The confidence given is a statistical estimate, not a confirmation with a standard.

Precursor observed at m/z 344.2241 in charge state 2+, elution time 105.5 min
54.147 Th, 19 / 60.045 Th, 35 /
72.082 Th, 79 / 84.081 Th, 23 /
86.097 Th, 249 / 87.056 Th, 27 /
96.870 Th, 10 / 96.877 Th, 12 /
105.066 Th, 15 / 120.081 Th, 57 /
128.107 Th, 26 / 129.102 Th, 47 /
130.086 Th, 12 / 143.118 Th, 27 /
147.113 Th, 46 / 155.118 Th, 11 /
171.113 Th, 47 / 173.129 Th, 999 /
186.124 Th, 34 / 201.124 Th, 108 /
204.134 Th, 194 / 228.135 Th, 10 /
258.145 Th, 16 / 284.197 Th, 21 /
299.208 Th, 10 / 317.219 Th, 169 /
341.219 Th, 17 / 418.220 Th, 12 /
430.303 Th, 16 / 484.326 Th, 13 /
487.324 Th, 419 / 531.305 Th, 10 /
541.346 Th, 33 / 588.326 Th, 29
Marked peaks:
y1+ +K 147.113
y2+ +G 204.134
y3+ +L 317.219
y4+ +I 430.303
y5+ +G 487.324
b2+ +SI 201.124
b3+ +G 258.145
y1-H2O+ 129.102
y1-NH3+ 130.086
y2-H2O+ 186.124
y3-H2O+ 299.208
a1+ 60.045
a2+ 173.129
internal-IG-CO 143.118
internal-IG 171.113
internal-IGI 284.197
internal-GILG 341.219
imm. K-NH3 84.081
imm. L/I 86.097
Top hit: SIGILGK
Probability: 0.99
Modifications: none
Elemental formula: C31H58N8O9
Monoisotopic mass: 686.4327 Da
Mass error: +1.4 ppm
Cleavages seen: 5 of 6
Measured neutral mass: 686.434 Da

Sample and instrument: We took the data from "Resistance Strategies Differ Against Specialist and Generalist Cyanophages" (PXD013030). Sample details: organism: Synechococcus; treatment: cyanophage infection. Digest: trypsin. Tandem mass spectra were obtained on Q Exactive by means of HCD fragmentation.